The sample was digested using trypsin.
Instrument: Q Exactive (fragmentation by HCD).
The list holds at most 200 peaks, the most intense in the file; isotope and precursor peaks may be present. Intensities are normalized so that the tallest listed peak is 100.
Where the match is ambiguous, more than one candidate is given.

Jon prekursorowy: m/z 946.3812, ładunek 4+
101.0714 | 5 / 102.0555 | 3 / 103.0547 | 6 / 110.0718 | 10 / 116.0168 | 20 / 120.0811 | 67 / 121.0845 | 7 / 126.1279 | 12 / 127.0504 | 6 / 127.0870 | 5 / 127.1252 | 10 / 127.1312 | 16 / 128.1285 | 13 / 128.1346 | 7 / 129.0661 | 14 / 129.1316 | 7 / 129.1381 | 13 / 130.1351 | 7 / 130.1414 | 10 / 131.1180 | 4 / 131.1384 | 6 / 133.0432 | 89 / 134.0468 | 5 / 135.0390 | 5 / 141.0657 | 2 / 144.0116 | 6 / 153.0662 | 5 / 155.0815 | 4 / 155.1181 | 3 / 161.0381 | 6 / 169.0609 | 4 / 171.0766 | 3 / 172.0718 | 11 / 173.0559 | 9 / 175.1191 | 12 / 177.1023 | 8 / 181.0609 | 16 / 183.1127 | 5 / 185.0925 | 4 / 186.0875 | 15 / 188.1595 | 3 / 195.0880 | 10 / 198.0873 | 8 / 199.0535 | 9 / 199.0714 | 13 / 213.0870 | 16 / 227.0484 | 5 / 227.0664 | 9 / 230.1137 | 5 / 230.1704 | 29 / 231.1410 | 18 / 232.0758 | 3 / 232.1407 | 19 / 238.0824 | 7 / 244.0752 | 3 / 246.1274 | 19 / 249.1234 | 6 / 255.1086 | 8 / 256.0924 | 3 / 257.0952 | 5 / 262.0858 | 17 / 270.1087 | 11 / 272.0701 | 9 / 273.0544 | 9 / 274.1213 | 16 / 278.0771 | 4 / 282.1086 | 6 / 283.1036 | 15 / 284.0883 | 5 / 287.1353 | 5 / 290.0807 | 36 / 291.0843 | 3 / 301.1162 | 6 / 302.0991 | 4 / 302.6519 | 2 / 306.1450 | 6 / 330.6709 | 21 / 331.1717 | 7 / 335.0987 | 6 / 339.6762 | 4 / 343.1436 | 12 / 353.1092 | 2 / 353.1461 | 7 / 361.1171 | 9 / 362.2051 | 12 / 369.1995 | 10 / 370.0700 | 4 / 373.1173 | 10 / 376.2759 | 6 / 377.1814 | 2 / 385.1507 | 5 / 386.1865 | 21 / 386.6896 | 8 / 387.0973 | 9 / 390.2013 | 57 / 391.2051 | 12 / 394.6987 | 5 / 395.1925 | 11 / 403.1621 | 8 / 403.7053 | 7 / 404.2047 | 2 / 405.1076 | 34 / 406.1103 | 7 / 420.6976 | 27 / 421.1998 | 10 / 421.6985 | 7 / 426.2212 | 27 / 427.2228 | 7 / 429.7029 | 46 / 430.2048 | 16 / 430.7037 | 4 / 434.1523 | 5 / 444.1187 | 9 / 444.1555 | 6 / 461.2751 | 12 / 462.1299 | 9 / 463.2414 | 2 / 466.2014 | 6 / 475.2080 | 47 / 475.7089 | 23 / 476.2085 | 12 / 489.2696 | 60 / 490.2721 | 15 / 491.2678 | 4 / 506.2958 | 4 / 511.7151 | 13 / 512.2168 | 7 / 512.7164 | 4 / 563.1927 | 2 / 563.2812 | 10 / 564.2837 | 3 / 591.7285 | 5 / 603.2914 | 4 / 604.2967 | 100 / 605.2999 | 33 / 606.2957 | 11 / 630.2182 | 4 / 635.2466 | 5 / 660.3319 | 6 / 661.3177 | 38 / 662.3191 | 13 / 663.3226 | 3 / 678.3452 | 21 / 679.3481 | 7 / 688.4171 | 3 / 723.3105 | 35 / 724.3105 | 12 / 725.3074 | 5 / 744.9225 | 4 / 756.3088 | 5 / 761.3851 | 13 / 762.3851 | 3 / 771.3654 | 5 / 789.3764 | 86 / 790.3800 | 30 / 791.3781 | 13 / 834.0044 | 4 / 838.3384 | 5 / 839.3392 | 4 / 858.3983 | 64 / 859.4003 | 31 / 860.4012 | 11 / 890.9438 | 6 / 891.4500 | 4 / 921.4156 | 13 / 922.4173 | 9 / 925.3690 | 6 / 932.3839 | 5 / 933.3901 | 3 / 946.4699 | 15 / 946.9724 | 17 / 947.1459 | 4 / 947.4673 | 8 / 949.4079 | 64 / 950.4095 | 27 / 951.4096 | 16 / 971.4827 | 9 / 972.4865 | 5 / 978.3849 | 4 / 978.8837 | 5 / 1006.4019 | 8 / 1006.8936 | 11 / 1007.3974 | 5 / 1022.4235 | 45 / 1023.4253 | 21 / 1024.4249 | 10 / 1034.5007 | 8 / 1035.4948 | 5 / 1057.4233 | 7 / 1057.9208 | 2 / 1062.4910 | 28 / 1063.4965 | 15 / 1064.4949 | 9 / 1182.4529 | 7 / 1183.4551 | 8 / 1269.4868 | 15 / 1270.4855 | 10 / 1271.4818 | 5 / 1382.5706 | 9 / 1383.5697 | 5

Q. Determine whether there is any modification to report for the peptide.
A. Yes. What should be reported: a TMT 6/10/11-plex tag on the N-terminus, carbamidomethylation on C1, carbamidomethylation on C6, carbamidomethylation on C8, carbamidomethylation on C17, carbamidomethylation on C22 and carbamidomethylation on C26.

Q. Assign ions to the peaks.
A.
y1+ +R: 175.1191
y2+ +G: 232.1407
y3+ +H: 369.1995
y4+ +G: 426.2212
y5+ +H: 563.2812
y6+ +C[+57.0215]: 723.3105
y7+ +D: 838.3384
y8+ +S: 925.3690
y9+ +P: 1022.4235
y9++: 511.7151
y10+ +C[+57.0215]: 1182.4529
y10++: 591.7285
y11+ +S: 1269.4868
y11++: 635.2466
y12+ +L: 1382.5706
y13++ +E: 756.3088
y18++: 1006.4019
b1+ +[+229.1629]-C[+57.0215]: 390.2013
b2+ +V: 489.2696
b3+ +D: 604.2967
b4+ +G: 661.3177
b5+ +Q: 789.3764
b6+ +C[+57.0215]: 949.4079
b7+ +I: 1062.4910
b5-H2O+: 771.3654
b6-NH3+: 932.3839
a1+: 362.2051
a2+: 461.2751
a5+: 761.3851
a6+: 921.4156
a7+: 1034.5007
internal GP-CO: 127.0870
internal GP: 155.0815
internal DG: 173.0559
internal PS: 185.0925
internal GQ: 186.0875
internal HG: 195.0880
internal PD: 213.0870
internal C[+57.0215]A: 232.0758
internal C[+57.0215]I-CO: 246.1274
internal FT: 249.1234
internal C[+57.0215]E-CO: 262.0858
internal GPD: 270.1087
internal C[+57.0215]E-H2O: 272.0701
internal C[+57.0215]I: 274.1213
internal EDG-H2O: 284.0883
internal C[+57.0215]E: 290.0807
internal DGQ: 301.1162
internal EDG: 302.0991
internal GFT: 306.1450
internal C[+57.0215]AE: 361.1171
internal PDC[+57.0215]: 373.1173
internal C[+57.0215]ED-H2O: 387.0973
internal IC[+57.0215]E: 403.1621
internal C[+57.0215]ED: 405.1076
internal C[+57.0215]IC[+57.0215]: 434.1523
internal PDC[+57.0215]A: 444.1555
internal C[+57.0215]EDG: 462.1299
internal C[+57.0215]IC[+57.0215]E: 563.1927
imm(Q): 101.0714
imm(E): 102.0555
imm(H): 110.0718
imm(F): 120.0811
imm(C(cam)): 133.0432
cleaved tag: 230.1704
tag reporter: 126.1279
tag reporter: 127.1252
tag reporter: 127.1312
tag reporter: 128.1285
tag reporter: 128.1346
tag reporter: 129.1316
tag reporter: 129.1381
tag reporter: 130.1351
tag reporter: 130.1414
tag reporter: 131.1384
imm(F) isotope: 121.0845
imm(C(cam)) isotope: 134.0468
internal C[+57.0215]E isotope: 291.0843
b1+ isotope: 391.2051
internal C[+57.0215]ED isotope: 406.1103
y4+ isotope: 427.2228
b2+ isotope: 490.2721
y9++ isotope: 512.2168
y9++ 2nd isotope: 512.7164
y5+ isotope: 564.2837
b3+ isotope: 605.2999
b4+ isotope: 662.3191
b4+ 2nd isotope: 663.3226
y6+ isotope: 724.3105
y6+ 2nd isotope: 725.3074
a5+ isotope: 762.3851
b5+ isotope: 790.3800
b5+ 2nd isotope: 791.3781
y7+ isotope: 839.3392
a6+ isotope: 922.4173
b6-NH3+ isotope: 933.3901
b6+ isotope: 950.4095
b6+ 2nd isotope: 951.4096
y9+ isotope: 1023.4253
y9+ 2nd isotope: 1024.4249
b7+ isotope: 1063.4965
b7+ 2nd isotope: 1064.4949
y10+ isotope: 1183.4551
y11+ isotope: 1270.4855
y11+ 2nd isotope: 1271.4818
y12+ isotope: 1383.5697

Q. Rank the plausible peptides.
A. [+229.1629]-C[+57.0215]VDGQC[+57.0215]IC[+57.0215]EDGFTGPDC[+57.0215]AELSC[+57.0215]PSDC[+57.0215]HGHGR
Estimated probability: 99%